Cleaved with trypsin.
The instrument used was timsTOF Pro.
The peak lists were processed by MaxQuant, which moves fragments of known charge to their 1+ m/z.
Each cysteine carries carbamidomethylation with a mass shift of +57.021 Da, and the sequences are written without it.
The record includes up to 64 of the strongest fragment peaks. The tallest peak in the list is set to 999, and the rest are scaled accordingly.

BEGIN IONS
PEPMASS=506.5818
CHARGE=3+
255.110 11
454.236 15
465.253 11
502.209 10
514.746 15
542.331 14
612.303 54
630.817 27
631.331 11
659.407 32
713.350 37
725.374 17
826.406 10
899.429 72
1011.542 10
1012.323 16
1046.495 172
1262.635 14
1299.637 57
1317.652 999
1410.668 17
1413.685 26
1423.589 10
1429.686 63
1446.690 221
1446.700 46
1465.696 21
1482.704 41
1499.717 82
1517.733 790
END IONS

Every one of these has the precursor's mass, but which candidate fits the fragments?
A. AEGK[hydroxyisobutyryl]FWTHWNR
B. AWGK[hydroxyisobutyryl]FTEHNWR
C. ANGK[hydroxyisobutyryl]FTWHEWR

A, sequence AEGK[hydroxyisobutyryl]FWTHWNR.

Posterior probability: 0.90
Assigned peaks: y4 at 612.303, y5 at 713.350, y6 at 899.429, y7 at 1046.495, y8^2+ at 630.817, y9 at 1317.652, y10 at 1446.690, y7-H2O^2+ at 514.746, y9-H2O at 1299.637, b4-H2O at 454.236, prec at 1517.733